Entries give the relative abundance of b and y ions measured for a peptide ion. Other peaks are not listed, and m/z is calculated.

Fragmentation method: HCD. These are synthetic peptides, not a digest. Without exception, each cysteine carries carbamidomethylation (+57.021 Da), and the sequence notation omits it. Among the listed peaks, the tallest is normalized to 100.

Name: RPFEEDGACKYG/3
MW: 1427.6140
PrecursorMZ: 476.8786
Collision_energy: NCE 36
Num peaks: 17
239.103 9 y2
254.161 91 b2
264.118 7 y4^2
299.636 6 y5^2
367.198 30 y3
401.230 87 b3
527.228 44 y4
530.272 100 b4
598.265 8 y5
655.287 12 y6
659.315 40 b5
677.298 3 b11^2
770.314 7 y7
774.342 33 b6
831.363 34 b7
902.400 5 b8
1062.431 3 b9

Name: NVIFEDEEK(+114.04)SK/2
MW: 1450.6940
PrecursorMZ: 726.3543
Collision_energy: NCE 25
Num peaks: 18
147.113 2 y1
214.119 67 b2
234.145 5 y2
327.203 43 b3
474.271 5 b4
476.283 5 y3
563.257 7 y8^2
603.314 3 b5
605.325 5 y4
619.799 36 y9^2
669.333 7 y10^2
718.341 3 b6
734.368 7 y5
849.395 19 y6
978.437 36 y7
1125.506 100 y8
1218.564 2 b9
1238.590 59 y9

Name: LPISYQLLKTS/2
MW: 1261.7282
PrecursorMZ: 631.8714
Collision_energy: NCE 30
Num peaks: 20
106.050 3 y1
207.098 38 y2
211.144 84 b2
324.228 17 b3
335.193 51 y3
411.260 9 b4
448.277 17 y4
561.361 12 y5
574.324 4 b5
575.329 100 y10^2
579.350 16 b10^2
689.419 10 y6
702.382 33 b6
815.466 49 b7
852.483 14 y7
928.550 22 b8
939.515 56 y8
1052.599 28 y9
1056.645 7 b9
1149.651 15 y10

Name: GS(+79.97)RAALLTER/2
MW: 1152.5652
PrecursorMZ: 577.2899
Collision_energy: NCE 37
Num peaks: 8
175.119 100 y1
304.162 7 y2
405.209 19 y3
465.280 8 y8^2
518.293 36 y4
631.377 37 y5
702.414 43 y6
773.452 83 y7